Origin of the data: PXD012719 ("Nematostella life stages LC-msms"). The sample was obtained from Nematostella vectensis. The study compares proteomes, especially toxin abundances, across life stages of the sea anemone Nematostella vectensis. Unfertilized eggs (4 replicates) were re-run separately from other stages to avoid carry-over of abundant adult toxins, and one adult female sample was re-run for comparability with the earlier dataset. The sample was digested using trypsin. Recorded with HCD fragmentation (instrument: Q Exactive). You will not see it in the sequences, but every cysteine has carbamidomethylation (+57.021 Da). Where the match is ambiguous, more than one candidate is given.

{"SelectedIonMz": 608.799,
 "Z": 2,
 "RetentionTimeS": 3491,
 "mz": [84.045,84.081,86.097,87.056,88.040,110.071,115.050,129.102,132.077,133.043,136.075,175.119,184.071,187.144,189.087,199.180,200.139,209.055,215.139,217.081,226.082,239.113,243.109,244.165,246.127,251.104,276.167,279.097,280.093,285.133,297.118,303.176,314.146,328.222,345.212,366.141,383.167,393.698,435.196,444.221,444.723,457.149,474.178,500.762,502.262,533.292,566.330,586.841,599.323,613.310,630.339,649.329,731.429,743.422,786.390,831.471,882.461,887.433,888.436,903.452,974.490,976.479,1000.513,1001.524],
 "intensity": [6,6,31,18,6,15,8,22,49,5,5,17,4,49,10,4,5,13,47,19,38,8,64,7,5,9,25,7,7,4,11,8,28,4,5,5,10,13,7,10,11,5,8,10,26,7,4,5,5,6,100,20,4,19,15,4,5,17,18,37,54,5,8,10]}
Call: NQACIPMVQR
Conf.: firm, 99%
Also possible: none close
Intensity explained: 45%; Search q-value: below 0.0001; Protein: Uncharacterized protein (NEMVEDRAFT_v1g241327, A7RXB7); Residues: 289-298; Protein's organism: Nematostella vectensis; Residues whose order the peaks leave open: N1-Q2, M7-V8
Fragment ions:
- 175.119: y1 +R
- 303.176: y2 +Q
- 533.292: y4 +MV
- 630.339: y5 +P
- 743.422: y6 +I
- 903.452: y7 +C
- 974.490: y8 +A
- 243.109: b2 +NQ
- 314.146: b3 +A
- 474.178: b4 +C
- 613.310: y5-NH3
- 226.082: b2-NH3
- 297.118: b3-NH3
- 457.149: b4-NH3
- 87.056: a1
- 84.045: imm(Q-NH3)
- 86.097: imm(L/I)
- 133.043: imm(C(cam))
Further peaks fit a co-eluting peptide: TLITHFPETR, 2+, precursor 607.83. Ions: b2 215.139, y2 276.167, b3 328.222, y4 502.262, b5 566.330, y5 649.329, y6 786.390, y7 887.433